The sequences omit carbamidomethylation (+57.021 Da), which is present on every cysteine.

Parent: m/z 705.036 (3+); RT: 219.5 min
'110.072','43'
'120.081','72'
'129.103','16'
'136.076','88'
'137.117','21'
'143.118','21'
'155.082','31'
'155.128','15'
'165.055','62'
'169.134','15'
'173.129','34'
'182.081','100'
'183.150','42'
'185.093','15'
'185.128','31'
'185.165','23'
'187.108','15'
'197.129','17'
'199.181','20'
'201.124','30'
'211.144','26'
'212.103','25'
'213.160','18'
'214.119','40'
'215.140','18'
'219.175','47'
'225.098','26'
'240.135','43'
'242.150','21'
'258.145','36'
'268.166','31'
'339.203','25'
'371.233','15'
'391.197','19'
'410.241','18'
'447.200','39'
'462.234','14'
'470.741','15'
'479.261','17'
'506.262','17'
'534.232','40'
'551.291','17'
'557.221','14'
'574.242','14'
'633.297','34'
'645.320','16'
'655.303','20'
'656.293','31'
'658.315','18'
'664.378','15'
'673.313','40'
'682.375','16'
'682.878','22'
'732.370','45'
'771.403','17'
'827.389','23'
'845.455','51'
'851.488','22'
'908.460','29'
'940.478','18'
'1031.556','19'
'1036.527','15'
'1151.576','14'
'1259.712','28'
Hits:
1) VNSDSGIPGLAASVLVVSHGAY: high, 99%
Formula: C93H149N25O31
Monoisotopic mass: 2112.0851 Da
Intensity explained: 47%
Species: Homo sapiens
Neutral mass: 2112.086 Da
Order not shown by the fragments: V1-N2, S3-I7, P8-G9, S13-V14, H19-A21
Fragment matches:
110.07,imm. H
136.08,imm. Y
182.08,y1
214.12,b2
240.14,internal SGI-H2O
242.15,internal GLA
258.15,internal SGI
268.17,internal GIP
339.20,internal PGLA
371.23,internal ASVL
410.24,internal PGLAA
447.20,y4
534.23,y5
633.30,y6
645.32,a7
655.30,b7-H2O
656.29,b7-NH3
673.31,b7
732.37,y7
827.39,b9
845.46,y8
940.48,b10
1031.56,y10
1151.58,b13-H2O

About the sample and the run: Sample species: Homo sapiens. Conditions of this sample: material: formalin-fixed paraffin-embedded tumor tissue; clinical group: diffuse large B-cell lymphoma; mixed: patient tumor and super-SILAC cell line standard; extract: tryptic peptides, strong anion exchange fractionation. Fragmentation was done with HCD.